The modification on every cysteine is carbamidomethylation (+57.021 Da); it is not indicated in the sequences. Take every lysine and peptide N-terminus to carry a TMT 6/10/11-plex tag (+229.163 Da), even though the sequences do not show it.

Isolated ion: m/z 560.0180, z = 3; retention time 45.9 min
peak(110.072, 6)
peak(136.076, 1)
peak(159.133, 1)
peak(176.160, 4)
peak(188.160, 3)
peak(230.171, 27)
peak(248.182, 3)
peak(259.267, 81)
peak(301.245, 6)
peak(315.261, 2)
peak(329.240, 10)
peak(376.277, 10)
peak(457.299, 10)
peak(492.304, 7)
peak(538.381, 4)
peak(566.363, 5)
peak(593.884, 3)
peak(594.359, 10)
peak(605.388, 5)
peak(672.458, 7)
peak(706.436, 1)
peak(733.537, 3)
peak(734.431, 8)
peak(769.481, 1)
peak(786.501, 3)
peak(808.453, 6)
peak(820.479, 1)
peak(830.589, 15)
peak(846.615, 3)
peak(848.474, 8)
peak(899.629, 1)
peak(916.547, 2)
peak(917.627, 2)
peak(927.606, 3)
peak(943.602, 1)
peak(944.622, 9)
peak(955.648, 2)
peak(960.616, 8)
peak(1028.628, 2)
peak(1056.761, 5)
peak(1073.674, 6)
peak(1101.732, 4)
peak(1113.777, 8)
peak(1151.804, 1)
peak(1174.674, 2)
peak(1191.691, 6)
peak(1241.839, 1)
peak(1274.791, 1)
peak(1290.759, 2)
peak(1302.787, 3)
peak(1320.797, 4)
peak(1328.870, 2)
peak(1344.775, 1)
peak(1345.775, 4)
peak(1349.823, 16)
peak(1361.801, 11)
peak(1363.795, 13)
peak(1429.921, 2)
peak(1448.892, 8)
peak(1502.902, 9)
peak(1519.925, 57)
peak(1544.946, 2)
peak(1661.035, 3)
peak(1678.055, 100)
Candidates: {"VYLENPKK": "90%"}
Mods: only the fixed ones; Elemental formula: C70[13C]12H135N14[15N]3O19; Calculated monoisotopic mass: 1677.0434 Da; Precursor mass error: -6.7 ppm; Matched intensity: 42%; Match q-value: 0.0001; From protein: Sporulation protein YdcC (ydcC, P96619); Protein positions: 77-84; Organism: Bacillus subtilis; Order taken from the database: none
Labelled peaks:
ion	m/z
Imm-Y	136.076
intact tag	230.171
a1+	301.245
b1+	329.240
y1+	376.277
b2+	492.304
y6++	593.884
b3+	605.388
a4+	706.436
y2+	733.537
b4+	734.431
a5+	820.479
y3+	830.589
b5+	848.474
y4-NH3+	927.606
y5+	1073.674
a7+	1274.791
b7+	1302.787
y7+	1349.823
precursor+	1678.055

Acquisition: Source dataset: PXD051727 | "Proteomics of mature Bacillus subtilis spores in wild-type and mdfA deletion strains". Species of origin: Bacillus subtilis PY79. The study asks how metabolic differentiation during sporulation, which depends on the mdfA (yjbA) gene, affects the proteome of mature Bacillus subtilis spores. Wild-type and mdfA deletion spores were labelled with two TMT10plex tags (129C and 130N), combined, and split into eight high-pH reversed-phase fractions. Sample details: strain: PY79; material: mature spores; extract: high pH reversed-phase peptide fraction; fraction: 6. Protein cleavage by trypsin. MS/MS acquired on Orbitrap Fusion.